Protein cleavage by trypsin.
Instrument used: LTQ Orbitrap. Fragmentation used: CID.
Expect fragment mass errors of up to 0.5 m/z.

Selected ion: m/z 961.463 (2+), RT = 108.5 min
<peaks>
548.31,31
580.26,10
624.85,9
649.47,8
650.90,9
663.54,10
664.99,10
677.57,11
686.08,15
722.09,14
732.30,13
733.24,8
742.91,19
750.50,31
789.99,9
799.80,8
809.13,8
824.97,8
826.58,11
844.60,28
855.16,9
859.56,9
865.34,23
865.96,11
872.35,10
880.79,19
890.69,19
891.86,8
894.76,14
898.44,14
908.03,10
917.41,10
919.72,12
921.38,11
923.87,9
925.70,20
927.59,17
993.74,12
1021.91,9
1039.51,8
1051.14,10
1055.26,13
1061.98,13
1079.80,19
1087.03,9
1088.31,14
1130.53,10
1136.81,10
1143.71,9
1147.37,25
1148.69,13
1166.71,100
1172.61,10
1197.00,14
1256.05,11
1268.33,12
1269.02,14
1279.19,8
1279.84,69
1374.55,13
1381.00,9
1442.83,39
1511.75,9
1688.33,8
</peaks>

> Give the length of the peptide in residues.
The peptide has 17 residues.

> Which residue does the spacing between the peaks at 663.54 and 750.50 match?
A residue mass of 87.03, that of serine (S), matches the observed gap of 86.96.

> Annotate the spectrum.
548.31 [y4] | 663.54 [y5] | 750.50 [y6] | 865.34 [y7] | 1079.80 [y9] | 1166.71 [y10] | 1279.84 [y11] | 1442.83 [y12] | 722.09 [y12++] | 809.13 [y14++] | 844.60 [y15++] | 1172.61 [b11] | 1374.55 [b13] | 1148.69 [y10-H2O] | 1511.75 [y13-H2O] | 799.80 [y14-H2O++] | 1039.51 [b10-H2O]

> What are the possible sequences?
YAASSYLSLTDSDWKSK
Assignment confidence: near certain, 99%

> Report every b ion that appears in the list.
b11 and b13.

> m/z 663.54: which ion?
m/z 663.54 corresponds to y5, i.e. the last 5 residues (DWKSK), charge 1+.

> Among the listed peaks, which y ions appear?
y4, y5, y6, y7, y9, y10, y11, y12, y14 and y15.

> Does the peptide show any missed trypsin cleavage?
The enzyme failed to cut after K15, giving a count of 1.